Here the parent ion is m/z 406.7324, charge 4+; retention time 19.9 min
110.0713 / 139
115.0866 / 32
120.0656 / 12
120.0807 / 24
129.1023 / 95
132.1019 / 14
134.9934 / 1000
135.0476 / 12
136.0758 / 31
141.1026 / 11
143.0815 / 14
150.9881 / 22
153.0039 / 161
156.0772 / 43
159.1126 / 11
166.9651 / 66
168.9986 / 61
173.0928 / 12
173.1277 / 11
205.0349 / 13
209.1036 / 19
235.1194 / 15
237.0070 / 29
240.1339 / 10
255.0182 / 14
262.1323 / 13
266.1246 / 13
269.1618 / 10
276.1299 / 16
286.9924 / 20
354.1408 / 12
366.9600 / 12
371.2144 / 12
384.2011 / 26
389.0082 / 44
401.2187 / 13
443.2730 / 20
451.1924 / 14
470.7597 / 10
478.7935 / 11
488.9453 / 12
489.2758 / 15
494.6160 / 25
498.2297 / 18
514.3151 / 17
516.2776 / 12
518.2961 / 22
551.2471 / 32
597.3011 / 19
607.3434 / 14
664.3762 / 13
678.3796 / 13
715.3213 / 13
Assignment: AAHQKKILHVDNHI (confidence 90%)
Molecular formula: C72H118N24O19 | Calculated monoisotopic mass: 1622.9005 Da | Precursor mass error: -0.0 ppm | Species: Homo sapiens
Explained peaks:
m/z 132.10: y1
m/z 269.16: y2
m/z 498.23: y4
m/z 597.30: y5
m/z 494.62: y12³⁺
m/z 371.21: y12⁴⁺
m/z 518.30: y13³⁺
m/z 143.08: b2
m/z 514.32: b9²⁺
m/z 678.38: b12²⁺
m/z 262.13: b3-H2O
m/z 115.09: a2
m/z 110.07: immonium H

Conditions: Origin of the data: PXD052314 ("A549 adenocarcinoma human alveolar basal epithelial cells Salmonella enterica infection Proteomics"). Organisms in this study: Escherichia coli and Homo sapiens. These peptides were analyzed without prior protease digestion. Fragmentation was carried out by HCD, with Orbitrap Exploris 480 as the instrument.